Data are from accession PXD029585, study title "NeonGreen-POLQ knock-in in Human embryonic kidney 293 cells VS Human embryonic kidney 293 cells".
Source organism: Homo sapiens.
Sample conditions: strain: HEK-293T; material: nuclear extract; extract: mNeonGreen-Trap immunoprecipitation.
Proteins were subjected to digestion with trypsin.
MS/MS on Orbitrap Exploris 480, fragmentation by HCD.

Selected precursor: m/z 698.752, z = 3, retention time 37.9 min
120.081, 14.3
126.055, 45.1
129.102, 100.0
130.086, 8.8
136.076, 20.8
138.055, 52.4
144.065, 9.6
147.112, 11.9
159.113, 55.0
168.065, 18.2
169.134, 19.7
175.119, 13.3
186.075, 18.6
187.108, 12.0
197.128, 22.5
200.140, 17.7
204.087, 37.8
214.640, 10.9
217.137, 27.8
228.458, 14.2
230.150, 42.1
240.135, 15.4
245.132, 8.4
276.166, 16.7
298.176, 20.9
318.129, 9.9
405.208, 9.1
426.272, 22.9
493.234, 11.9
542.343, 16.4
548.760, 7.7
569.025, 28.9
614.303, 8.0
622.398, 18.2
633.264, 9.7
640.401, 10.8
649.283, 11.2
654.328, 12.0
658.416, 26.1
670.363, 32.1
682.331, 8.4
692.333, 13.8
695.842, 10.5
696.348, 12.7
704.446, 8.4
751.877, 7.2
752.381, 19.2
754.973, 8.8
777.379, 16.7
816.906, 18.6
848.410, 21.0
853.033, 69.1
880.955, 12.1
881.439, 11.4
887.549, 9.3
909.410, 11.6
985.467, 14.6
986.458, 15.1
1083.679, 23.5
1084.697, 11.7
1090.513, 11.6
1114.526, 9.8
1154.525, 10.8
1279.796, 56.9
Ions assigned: nothing assigned
Potential peptides: none found